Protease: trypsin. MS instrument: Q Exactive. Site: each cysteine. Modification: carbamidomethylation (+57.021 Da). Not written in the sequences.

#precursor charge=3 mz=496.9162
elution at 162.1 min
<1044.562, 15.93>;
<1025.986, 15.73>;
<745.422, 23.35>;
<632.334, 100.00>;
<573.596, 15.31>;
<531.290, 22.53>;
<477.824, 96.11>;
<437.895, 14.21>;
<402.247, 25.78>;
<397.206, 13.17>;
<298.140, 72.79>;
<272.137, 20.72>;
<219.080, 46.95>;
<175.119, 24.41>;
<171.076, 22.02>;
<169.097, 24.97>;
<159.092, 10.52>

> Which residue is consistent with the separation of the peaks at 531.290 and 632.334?
Delta = 101.044; match: threonine (T) (residue mass 101.048).

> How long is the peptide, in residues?
Number of residues: 13.

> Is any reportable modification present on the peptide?
No modifications to list.

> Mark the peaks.
175.119 is y1 +R, 402.247 is y3 +LN, 531.290 is y4 +E, 632.334 is y5 +T, 745.422 is y6 +L, 1044.562 is y9 +AEV, 272.137 is y2-NH3, 219.080 is a2, 169.097 is int. PA, 298.140 is int. PAE, 397.206 is int. PAEV

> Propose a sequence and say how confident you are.
DMTPAEVLTELNR 0.99

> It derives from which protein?
Argininosuccinate synthase (argG, Q9HY84), residues 238 to 250.

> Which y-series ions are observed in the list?
y1, y3, y4, y5, y6 and y9.